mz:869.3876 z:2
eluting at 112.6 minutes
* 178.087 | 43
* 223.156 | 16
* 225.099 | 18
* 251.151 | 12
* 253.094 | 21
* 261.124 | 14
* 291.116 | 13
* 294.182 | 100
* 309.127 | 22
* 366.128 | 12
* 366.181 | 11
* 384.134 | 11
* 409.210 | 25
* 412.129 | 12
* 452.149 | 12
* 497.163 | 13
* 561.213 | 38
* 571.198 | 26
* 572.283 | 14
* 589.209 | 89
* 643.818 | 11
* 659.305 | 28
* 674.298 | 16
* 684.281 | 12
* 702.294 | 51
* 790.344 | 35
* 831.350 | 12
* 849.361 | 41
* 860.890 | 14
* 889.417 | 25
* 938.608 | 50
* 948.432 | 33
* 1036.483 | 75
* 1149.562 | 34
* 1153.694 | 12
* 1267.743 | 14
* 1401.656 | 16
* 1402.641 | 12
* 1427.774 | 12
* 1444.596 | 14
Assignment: (+26.02)-YM(+15.99)DHIFVMSYDFK (85%); else something else (15%)
Calculated mass: 1736.7579 Da
Mass error: +1.6 ppm
Precursor neutral mass: 1736.761 Da
Explained peaks: int HI-CO at 223.156, int DH-CO at 225.099, int HI at 251.151, int DH at 253.094, y(2)+ at 294.182, a(2)+ at 309.127, int SYD at 366.128, int DHI at 366.181, y(3)+ at 409.210, b(3)+ at 452.149, a(4)+ at 561.213, b(4)-H2O+ at 571.198, b(4)+ at 589.209, y(10)++ at 643.818, y(5)+ at 659.305, a(5)+ at 674.298, b(5)-H2O+ at 684.281, b(5)+ at 702.294, y(6)+ at 790.344, b(6)-H2O+ at 831.350, b(6)+ at 849.361, y(7)+ at 889.417, b(7)+ at 948.432, y(8)+ at 1036.483, y(9)+ at 1149.562, y(11)+ at 1401.656, b(11)+ at 1444.596

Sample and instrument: Source organism: Bombyx mori. The sample: material: whole animal; time: pupa, day 3 post-pupation; stage: pupa. Digestion enzyme: trypsin. Acquisition details: instrument Orbitrap Exploris 480, fragmentation HCD.